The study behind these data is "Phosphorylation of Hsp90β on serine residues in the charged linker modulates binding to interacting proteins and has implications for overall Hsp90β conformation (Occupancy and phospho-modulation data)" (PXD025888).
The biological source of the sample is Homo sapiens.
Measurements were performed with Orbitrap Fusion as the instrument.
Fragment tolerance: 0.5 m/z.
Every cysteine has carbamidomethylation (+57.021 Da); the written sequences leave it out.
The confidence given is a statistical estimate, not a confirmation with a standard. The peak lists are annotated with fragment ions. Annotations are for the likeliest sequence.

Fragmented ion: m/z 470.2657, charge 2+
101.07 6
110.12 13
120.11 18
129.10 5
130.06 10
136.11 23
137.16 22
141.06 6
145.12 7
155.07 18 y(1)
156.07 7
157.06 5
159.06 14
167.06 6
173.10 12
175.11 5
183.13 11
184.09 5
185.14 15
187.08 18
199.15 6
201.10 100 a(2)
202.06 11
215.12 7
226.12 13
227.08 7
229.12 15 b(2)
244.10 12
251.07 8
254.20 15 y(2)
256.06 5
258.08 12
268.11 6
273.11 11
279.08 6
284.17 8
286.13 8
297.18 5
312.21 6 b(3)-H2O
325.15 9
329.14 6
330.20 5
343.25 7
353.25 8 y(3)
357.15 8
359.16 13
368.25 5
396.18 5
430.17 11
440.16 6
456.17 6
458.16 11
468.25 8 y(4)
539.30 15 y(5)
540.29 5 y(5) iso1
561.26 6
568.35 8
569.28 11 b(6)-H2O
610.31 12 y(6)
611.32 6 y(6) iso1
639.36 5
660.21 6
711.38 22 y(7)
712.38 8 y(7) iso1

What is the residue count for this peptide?
Its length is 9 residues.

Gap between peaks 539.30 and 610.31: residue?
Observed 71.01, residue mass 71.04, matched to alanine (A).

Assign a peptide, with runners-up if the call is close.
DLTAADVVK[Label:13C(6)15N(2)], 99%

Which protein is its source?
RalA-binding protein 1 (RALBP1, Q15311), residues 153 to 161.

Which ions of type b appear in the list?
b2.